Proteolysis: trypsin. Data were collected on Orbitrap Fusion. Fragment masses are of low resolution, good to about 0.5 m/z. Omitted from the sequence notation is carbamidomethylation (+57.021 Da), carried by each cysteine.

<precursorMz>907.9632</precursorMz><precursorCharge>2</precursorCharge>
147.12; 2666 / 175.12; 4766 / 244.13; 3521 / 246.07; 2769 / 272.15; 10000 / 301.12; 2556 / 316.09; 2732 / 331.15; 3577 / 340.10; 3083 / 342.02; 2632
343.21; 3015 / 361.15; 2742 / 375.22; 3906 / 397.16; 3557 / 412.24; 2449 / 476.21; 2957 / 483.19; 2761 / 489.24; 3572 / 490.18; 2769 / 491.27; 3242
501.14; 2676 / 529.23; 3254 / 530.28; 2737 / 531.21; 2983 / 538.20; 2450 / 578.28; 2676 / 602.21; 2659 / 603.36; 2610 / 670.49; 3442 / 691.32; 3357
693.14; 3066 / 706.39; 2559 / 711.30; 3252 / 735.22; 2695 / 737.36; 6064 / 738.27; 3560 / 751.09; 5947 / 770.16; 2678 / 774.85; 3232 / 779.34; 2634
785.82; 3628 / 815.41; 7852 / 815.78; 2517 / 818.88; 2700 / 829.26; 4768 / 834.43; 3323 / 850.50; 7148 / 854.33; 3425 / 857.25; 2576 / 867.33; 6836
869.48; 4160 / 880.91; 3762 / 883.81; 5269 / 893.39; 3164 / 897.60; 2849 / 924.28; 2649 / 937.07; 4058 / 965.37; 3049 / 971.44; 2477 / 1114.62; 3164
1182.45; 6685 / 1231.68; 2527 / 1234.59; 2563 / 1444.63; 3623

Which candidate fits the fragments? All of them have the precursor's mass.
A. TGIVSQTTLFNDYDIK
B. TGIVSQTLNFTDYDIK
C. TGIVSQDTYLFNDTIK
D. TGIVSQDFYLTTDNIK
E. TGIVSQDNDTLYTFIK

The answer is TGIVSQDTYLFNDTIK, option C. The number of matched b and y ions is 7 for A, 7 for B, 11 for C, 8 for D and 8 for E.

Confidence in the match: 0.99
Assigned peaks: 147.12 = y(1)+, 361.15 = y(3)+, 476.21 = y(4)+, 737.36 = y(6)+, 850.50 = y(7)+, 1114.62 = y(9)+, 1444.63 = y(12)+, 829.26 = y(14)++, 272.15 = b(3)+, 965.37 = b(9)+, 244.13 = a(3)+, 738.27 = y(6)+ isotope